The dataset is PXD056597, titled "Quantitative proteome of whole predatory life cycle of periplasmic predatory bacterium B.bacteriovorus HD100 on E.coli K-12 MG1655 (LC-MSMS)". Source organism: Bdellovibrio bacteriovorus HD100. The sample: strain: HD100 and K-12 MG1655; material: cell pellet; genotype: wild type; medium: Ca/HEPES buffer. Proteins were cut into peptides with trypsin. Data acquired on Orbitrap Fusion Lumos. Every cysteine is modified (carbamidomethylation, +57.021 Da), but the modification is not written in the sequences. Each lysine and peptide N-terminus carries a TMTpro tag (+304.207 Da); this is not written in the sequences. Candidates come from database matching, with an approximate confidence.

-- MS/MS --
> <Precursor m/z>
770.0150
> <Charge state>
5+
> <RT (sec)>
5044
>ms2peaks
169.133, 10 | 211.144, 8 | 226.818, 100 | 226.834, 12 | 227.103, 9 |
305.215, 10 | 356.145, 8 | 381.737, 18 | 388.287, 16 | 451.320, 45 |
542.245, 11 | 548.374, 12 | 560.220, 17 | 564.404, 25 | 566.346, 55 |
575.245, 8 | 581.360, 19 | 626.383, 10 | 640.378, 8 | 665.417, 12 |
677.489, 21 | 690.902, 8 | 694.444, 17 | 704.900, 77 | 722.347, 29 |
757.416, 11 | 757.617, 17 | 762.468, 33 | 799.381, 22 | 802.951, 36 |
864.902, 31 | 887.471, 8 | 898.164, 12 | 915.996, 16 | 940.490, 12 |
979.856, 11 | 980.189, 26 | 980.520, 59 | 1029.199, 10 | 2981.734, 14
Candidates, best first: {"YLIQELGREPTPEEIADKM[Oxidation]DMPVDK": "tentative", "YLIQELGREPTPEEIADKMDM[Oxidation]PVDK": "tentative"}
Protein match: RNA polymerase sigma factor SigA (rpoD, Q6MR57); Organism: Bdellovibrio bacteriovorus
Fragment assignments (first sequence): whole tag 305.22; int PEE 356.15; y4++ 381.74; y1 451.32; y2 566.35; b2 581.36; y3 665.42; b3 694.44; y4 762.47; b11++ 802.95; y10++ 887.47; b13++ 916.00; b14++ 980.52